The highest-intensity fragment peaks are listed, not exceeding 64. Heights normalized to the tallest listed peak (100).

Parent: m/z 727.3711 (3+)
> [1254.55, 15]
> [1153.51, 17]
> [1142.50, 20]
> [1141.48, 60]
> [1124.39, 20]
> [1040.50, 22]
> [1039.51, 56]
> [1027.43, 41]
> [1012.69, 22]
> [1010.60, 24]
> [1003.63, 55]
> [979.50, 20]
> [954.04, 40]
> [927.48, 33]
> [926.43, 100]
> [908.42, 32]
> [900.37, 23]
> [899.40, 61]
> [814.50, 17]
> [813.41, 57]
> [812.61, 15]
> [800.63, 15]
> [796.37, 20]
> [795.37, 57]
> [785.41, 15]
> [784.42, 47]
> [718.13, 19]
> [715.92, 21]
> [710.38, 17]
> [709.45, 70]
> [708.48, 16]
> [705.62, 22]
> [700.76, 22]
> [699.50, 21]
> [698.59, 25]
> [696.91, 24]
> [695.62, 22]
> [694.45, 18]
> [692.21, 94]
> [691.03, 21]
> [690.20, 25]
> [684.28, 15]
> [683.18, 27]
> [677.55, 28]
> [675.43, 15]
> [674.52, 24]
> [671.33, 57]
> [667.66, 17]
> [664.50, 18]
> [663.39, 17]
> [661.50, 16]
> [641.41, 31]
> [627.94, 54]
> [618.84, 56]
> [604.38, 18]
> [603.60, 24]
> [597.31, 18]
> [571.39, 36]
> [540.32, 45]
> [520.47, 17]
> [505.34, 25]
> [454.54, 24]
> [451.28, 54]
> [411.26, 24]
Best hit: (+304.21)-EYESILNQDLMEHVR - very strong
Molecular formula: C88[13C]7H151N23[15N]2O31S
Monoisotopic mass: 2179.0904 Da
Error: +0.5 ppm
From protein: Guanine nucleotide exchange factor DBS (MCF2L, O15068)
Residues: 520-534
Peak assignments:
m/z 411.26: y3
m/z 540.32: y4
m/z 671.33: y5
m/z 784.42: y6
m/z 899.40: y7
m/z 1027.43: y8
m/z 1141.48: y9
m/z 571.39: y9^2
m/z 1254.55: y10
m/z 627.94: y10^2
m/z 597.31: b2
m/z 813.41: b4
m/z 926.43: b5
m/z 1039.51: b6
m/z 1153.51: b7
m/z 641.41: b8^2
m/z 954.04: b13^2
m/z 1003.63: b14^2
m/z 505.34: y8-H2O^2
m/z 795.37: b4-H2O
m/z 908.42: b5-H2O
m/z 796.37: b4-H2O M+1
m/z 814.50: b4 M+1
m/z 900.37: y7 M+1
m/z 927.48: b5 M+1
m/z 1040.50: b6 M+1
m/z 1142.50: y9 M+1

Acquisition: Sample species: Homo sapiens. Recorded for this sample: material: retina (macular punch inferior to fovea); mixed in multiplex: post-mortem interval 12 h and 18 h, 7 donors; fraction: high pH fraction 22% acetonitrile. Digestion: trypsin. Mass spectrometer Orbitrap Eclipse, fragmentation CID. The fragment scans are low resolution (about ±0.5 m/z).